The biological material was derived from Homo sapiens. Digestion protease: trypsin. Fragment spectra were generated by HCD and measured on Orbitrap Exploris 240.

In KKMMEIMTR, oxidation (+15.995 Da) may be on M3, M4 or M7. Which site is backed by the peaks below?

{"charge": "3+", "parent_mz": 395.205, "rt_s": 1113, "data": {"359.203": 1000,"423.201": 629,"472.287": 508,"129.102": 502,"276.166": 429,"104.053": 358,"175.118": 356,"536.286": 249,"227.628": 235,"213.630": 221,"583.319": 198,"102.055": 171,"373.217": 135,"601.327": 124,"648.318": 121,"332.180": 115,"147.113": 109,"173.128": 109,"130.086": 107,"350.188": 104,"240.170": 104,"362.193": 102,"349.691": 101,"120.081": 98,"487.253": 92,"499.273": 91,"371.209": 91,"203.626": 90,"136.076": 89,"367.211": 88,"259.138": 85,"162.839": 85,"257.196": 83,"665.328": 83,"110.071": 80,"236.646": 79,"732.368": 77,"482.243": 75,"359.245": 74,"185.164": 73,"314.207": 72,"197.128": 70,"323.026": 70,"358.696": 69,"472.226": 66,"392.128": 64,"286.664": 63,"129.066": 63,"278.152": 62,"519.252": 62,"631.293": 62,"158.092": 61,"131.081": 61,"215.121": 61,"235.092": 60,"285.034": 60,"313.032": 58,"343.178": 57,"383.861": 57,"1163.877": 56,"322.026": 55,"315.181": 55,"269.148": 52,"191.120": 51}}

M7 bears the modification, and the peptide is KKMMEIM(ox)TR. When tested against y_3 at 423.201, y_4 at 536.286 and b_5 at 648.318, the placement at M7 holds and the placement at M4 does not. The fragment evidence, y_3 at 423.201, y_4 at 536.286 and b_5 at 648.318, agrees with M7 but not with M3.

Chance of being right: 99%
What each peak is:
* 359.203 = y_3-CH4SO
* 423.201 = y_3
* 472.287 = y_4-CH4SO
* 129.102 = b_2++
* 276.166 = y_2
* 104.053 = immonium M
* 175.118 = y_1
* 536.286 = y_4
* 102.055 = immonium E
* 601.327 = y_5-CH4SO
* 648.318 = b_5
* 240.170 = b_2-NH3
* 371.209 = b_3-NH3
* 259.138 = y_2-NH3
* 257.196 = b_2
* 665.328 = y_5
* 732.368 = y_6-CH4SO
* 392.128 = int. MME
* 631.293 = b_5-NH3
* 158.092 = y_1-NH3